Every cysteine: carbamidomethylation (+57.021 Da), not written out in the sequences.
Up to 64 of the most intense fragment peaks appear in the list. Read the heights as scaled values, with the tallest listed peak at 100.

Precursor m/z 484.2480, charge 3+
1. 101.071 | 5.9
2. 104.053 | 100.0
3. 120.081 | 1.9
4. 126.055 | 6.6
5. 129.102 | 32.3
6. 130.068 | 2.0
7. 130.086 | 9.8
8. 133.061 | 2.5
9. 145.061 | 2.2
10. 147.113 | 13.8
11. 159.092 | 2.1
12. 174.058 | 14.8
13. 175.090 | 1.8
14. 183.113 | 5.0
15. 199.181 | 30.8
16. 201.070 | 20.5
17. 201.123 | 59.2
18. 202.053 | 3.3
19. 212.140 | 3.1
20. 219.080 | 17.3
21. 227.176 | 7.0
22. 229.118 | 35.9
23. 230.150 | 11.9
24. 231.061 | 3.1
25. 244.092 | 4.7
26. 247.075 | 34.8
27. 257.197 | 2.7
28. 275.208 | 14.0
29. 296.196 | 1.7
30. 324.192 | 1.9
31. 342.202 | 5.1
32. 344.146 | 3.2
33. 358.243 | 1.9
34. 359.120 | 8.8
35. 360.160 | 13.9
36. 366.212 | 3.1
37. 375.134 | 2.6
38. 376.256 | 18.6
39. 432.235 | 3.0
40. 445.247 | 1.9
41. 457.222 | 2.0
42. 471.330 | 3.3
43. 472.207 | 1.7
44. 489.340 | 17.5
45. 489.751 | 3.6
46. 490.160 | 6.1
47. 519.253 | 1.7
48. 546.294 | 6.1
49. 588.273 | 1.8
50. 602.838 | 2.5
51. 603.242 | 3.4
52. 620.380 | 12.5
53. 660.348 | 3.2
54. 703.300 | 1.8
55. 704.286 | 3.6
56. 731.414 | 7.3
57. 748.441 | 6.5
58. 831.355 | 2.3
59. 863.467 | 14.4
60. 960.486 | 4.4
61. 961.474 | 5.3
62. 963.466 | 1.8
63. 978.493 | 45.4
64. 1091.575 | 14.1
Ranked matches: {"MDLIDDQMLTKK": 0.99}
Modified residues: none
Monoisotopic mass: 1449.7207 Da
Precursor mass error: +1.0 ppm
Matched intensity: 88%
Backbone bonds with an ion: 11 of 11
Source protein: Uncharacterized protein (LtaPh_3008400, A0A640KT07)
Protein positions: 149-160
Measured neutral mass: 1449.722 Da
Stretches of unproven order: none
Fragment annotation:
ion	m/z
imm(Q)	101.071
imm(M)	104.053
y_1-H2O	129.102
y_1-NH3	130.086
y_1	147.113
int LI-CO	199.181
int DL-CO	201.123
int TK-H2O	212.140
a_2	219.080
int LI	227.176
int DL	229.118
int TK	230.150
int DD	231.061
int DQ	244.092
b_2	247.075
y_2-H2O	257.197
y_2	275.208
int DLI	342.202
int IDD	344.146
y_3-H2O	358.243
int DDQ	359.120
b_3	360.160
y_6-NH3 2+	366.212
int DQM	375.134
y_3	376.256
y_7 2+	432.235
y_4-H2O	471.330
int IDDQ	472.207
y_4	489.340
y_8 2+	489.751
int DDQM	490.160
y_9 2+	546.294
b_5	588.273
y_10 2+	602.838
y_5	620.380
y_11 2+	660.348
b_6	703.300
y_6-NH3	731.414
y_6	748.441
b_7	831.355
y_7	863.467
y_8-H2O	960.486
y_8-NH3	961.474
y_8	978.493
y_9	1091.575

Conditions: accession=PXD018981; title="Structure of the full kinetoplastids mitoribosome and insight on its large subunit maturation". Species in the dataset: Leishmania tarentolae and Trypanosoma cruzi cruzi. Proteolytic enzyme: trypsin. Acquired on Q Exactive.